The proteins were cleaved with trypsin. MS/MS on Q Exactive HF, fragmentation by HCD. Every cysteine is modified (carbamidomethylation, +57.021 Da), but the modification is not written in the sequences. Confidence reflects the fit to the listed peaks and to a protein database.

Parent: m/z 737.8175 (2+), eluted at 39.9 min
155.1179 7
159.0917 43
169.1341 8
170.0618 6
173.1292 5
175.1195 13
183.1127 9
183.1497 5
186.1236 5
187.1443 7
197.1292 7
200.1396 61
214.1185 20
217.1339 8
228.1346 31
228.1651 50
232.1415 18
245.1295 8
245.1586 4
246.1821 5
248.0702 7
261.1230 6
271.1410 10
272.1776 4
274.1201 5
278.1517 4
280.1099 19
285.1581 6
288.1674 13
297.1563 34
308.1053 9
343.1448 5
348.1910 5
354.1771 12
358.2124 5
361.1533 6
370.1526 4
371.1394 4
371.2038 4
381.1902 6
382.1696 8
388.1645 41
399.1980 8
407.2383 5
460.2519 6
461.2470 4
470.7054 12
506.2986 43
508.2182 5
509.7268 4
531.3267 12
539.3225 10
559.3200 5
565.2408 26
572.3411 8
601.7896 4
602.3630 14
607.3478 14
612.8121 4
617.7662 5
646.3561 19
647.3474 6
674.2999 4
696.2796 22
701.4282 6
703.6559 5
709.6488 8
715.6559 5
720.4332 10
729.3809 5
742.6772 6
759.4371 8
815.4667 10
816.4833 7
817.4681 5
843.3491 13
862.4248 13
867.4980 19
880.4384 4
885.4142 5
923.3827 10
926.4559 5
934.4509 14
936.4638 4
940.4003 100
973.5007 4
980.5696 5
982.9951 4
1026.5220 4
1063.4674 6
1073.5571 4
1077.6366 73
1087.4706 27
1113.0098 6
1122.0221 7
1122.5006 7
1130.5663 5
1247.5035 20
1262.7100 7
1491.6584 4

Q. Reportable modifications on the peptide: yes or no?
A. No.

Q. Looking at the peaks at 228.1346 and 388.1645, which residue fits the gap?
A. Observed 160.0299, residue mass 160.0306, matched to cysteine (C) with carbamidomethylation.

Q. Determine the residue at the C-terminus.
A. K (lysine).

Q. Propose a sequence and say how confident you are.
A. NLCFPFMGCSNK
Chance of being right: 0.99
Alternatives: n/a

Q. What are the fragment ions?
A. 940.4003 -> y8; 200.1396 -> a2; 388.1645 -> b3; 228.1346 -> b2; 1087.4706 -> y9; 565.2408 -> y5; 696.2796 -> y6; 1247.5035 -> y10; 843.3491 -> y7; 470.7054 -> y8 2+; 923.3827 -> y8-NH3; 348.1910 -> y3; 508.2182 -> y4; 370.1526 -> b3-H2O; 371.1394 -> b3-NH3
Probable second peptide in the scan: LGVHPESCHGWVLGEHGDSSVPVWSGVNVAGVSLR [z=5] - 175.1195 -> y1; 407.2383 -> b4; 531.3267 -> y5; 602.3630 -> y6; 701.4282 -> y7